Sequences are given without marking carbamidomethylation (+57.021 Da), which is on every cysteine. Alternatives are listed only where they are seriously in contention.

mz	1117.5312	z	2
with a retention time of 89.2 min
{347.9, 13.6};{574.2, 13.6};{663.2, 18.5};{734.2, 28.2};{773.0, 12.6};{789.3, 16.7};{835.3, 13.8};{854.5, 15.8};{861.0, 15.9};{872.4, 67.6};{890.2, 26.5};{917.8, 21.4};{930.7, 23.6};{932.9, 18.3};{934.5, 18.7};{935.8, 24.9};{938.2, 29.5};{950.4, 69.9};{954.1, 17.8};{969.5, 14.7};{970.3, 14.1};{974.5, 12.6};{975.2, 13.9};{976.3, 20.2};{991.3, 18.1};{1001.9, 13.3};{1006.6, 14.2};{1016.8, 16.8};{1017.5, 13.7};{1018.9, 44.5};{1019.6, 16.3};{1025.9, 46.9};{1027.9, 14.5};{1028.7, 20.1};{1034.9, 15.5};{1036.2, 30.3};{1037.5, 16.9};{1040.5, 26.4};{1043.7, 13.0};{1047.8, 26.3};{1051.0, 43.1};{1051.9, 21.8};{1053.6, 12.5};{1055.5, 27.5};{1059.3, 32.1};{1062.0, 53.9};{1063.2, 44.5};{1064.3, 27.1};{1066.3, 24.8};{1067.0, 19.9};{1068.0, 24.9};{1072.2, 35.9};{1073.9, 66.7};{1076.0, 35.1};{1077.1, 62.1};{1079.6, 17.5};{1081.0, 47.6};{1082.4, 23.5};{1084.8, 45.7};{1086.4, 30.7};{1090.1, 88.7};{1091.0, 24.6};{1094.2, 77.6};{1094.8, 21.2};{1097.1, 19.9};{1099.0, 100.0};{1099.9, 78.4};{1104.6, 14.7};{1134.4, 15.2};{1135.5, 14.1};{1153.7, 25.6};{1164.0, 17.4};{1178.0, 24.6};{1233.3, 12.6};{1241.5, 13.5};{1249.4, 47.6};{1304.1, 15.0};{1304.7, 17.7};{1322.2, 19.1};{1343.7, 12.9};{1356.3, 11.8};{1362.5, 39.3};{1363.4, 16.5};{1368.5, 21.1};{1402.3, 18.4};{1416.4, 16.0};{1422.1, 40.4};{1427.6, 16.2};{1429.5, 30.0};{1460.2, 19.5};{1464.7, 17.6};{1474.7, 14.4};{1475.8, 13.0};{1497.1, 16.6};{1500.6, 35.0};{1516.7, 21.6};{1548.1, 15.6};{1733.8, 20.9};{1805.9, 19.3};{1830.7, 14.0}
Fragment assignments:
663.2: y5
734.2: y6 +A
835.3: y7 +T
950.4: y8 +D
1134.4: y10 +AL
1249.4: y11 +D
1362.5: y12 +I
872.4: b9
1500.6: b15
1082.4: b11-H2O
1363.4: y12 M+1
Proposed sequence: ETVTAADAIIDALDTAEEEEK
P(correct): 90%
Mods: none | Theoretical neutral mass: 2233.0485 Da | Intensity explained: 14% | Neutral mass: 2233.048 Da | Residues the ladder does not order: E1-I9, A12-L13, E17-K21

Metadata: Proteins were proteolysed with trypsin. Fragmentation: CID. MS2 resolution: low (0.5 m/z tolerance).